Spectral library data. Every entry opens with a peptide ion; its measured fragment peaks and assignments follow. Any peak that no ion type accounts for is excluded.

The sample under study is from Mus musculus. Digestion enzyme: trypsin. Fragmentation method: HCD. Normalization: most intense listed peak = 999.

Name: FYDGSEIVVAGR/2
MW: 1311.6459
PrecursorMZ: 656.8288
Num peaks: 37
101.071 42 internal-AG-28
102.055 48 imm(E)
112.087 21 imm(R-17)
117.066 16 internal-GS-28
120.081 999 imm(F)
129.066 17 internal-AG
136.076 740 imm(Y)
145.061 33 internal-GS
158.092 26 y1-17
175.119 92 y1
215.114 24 y2-17
228.134 35 internal-VAG
232.140 68 y2
242.077 19 internal-DGS-18
251.103 22 internal-YD-28
260.088 23 internal-DGS
279.098 46 internal-YD
283.144 678 a2
286.151 22 y3-17
303.178 122 y3
311.139 96 b2
336.118 26 internal-YDG
385.220 18 y4-17
389.130 24 internal-DGSE
402.246 147 y4
426.166 56 b3
501.315 232 y5
614.398 207 y6
725.430 17 y7-18
743.441 165 y7
830.473 125 y8
869.487 21 y9-18
887.495 408 y9
984.512 63 y10-18
1002.521 901 y10
1147.570 18 y11-18
1165.585 110 y11
Est. probability: 0.99

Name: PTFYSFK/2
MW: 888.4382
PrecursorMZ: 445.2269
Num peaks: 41
101.107 18 imm(K)
120.081 520 imm(F)
129.102 431 y1-18
130.086 316 y1-17
136.076 183 imm(Y)
147.113 484 y1
171.113 696 a2
181.097 204 b2-18
199.108 291 b2
207.113 65 internal-SF-28
221.128 185 internal-TF-28
223.108 19 internal-YS-28
231.113 40 internal-TF-18
233.092 21 internal-YS-18
235.108 30 internal-SF
249.123 245 internal-TF
251.103 78 internal-YS
276.171 66 y2-18
283.144 116 internal-FY-28
294.181 408 y2
311.139 119 internal-FY
328.166 124 b3-18
346.176 87 b3
363.203 46 y3-18
380.161 168 internal-FYS-18
381.213 580 y3
394.176 22 internal-TFY-18
398.171 144 internal-FYS
412.187 94 internal-TFY
481.244 44 a4
499.217 69 internal-TFYS
509.240 34 b4
526.267 51 y4-18
544.277 464 y4
568.277 18 a5
578.261 39 b5-18
596.272 31 b5
673.336 29 y5-18
691.345 609 y5
774.383 92 y6-18
792.392 999 y6
Est. probability: 0.99

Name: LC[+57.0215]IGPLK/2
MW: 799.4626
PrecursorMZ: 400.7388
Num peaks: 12
129.102 373 y1-18
130.086 286 y1-17
133.043 89 imm(C(cam))
147.113 489 y1
246.128 382 a2
260.197 97 y2
274.122 491 b2
357.250 379 y3
414.272 837 y4
527.356 720 y5
670.360 105 y6-17
687.387 999 y6
Est. probability: 0.99

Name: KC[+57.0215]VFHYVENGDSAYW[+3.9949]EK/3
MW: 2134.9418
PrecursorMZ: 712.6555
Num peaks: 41
102.055 82 imm(E)
110.071 624 imm(H)
120.081 97 imm(F)
129.102 704 y1-18
130.086 149 y1-17
136.076 999 imm(Y)
147.113 179 y1
258.145 113 y2-18
260.107 54 internal-C[+57.0215]V
272.107 52 b2-17
276.156 83 y2
285.135 55 internal-FH
328.155 70 b5-17(2+)
336.668 467 b5(2+)
354.144 71 internal-YW[+3.9949]
384.203 62 internal-VFH
418.200 277 b6(2+)
466.230 145 y3
467.735 78 b7(2+)
532.256 102 b8(2+)
535.270 97 b4
544.235 52 internal-C[+57.0215]VFH
629.293 185 y4
644.335 66 a5
655.302 84 b5-17
672.329 515 b5
700.330 133 y5
706.984 73 p-17(3+)
718.817 63 b12(2+)
787.363 247 y6
835.394 134 b6
902.388 93 y7
934.460 58 b7
959.409 179 y8
1063.505 50 b8
1073.454 193 y9
1184.492 69 y10-18
1185.479 69 y10-17
1202.496 255 y10
1301.566 113 y11
1464.624 91 y12
Est. probability: 0.90

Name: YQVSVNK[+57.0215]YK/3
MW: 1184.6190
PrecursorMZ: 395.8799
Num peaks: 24
101.071 42 imm(Q)
129.102 232 y1-18
130.086 94 y1-17
136.076 999 imm(Y)
147.113 150 y1
159.113 129 internal-VS-28
169.098 31 internal-VS-18
187.108 65 internal-VS
200.140 160 internal-QV-28
228.135 28 internal-QV
275.103 31 b2-17
292.130 107 b2
300.168 28 internal-NK[+57.0215]
310.177 46 y2
391.198 25 b3
398.223 50 y6(2+)
495.294 57 y3
502.781 39 y8-18(2+)
503.273 44 y8-17(2+)
592.309 21 y4-17
609.337 151 y4
708.404 59 y5
778.417 22 y6-17
795.438 158 y6
Est. probability: 0.90